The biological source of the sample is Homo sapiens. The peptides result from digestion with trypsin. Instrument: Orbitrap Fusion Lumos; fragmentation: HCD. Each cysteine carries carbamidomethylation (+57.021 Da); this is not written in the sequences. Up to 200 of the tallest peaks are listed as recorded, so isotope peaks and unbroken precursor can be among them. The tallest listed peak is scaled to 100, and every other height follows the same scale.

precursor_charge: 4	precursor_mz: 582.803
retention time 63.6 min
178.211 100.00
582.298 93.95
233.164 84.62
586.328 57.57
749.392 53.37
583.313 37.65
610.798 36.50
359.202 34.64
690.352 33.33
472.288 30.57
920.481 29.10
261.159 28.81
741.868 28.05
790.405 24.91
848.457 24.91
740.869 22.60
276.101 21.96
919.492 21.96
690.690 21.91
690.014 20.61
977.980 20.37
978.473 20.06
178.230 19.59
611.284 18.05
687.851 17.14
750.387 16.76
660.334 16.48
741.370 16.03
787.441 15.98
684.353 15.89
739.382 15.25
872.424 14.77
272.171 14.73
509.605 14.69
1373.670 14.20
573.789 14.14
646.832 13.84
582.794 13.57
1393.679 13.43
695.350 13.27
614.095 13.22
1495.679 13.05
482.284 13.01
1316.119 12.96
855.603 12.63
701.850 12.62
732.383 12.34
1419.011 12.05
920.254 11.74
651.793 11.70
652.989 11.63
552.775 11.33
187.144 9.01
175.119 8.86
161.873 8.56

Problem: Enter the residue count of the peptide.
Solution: Its length is 19 residues.

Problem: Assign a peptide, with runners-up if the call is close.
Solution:
1. LFLDSK(gg)HPGHYAVYNLSPR [secure, 99%]

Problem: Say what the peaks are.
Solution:
175.119,y1
272.171,y2
359.202,y3
472.288,y4
586.328,y5
749.392,y6
848.457,y7
919.492,y8
977.980,y16++
690.014,y17+++
261.159,b2
740.869,b12++
790.405,b13++
233.164,a2
690.352,y17+++ isotope
690.690,y17+++ 2nd isotope
741.370,b12++ isotope
741.868,b12++ 2nd isotope
978.473,y16++ isotope

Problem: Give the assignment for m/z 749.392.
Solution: At m/z 749.392: y6, corresponding to the last 6 residues (YNLSPR), charge 1+.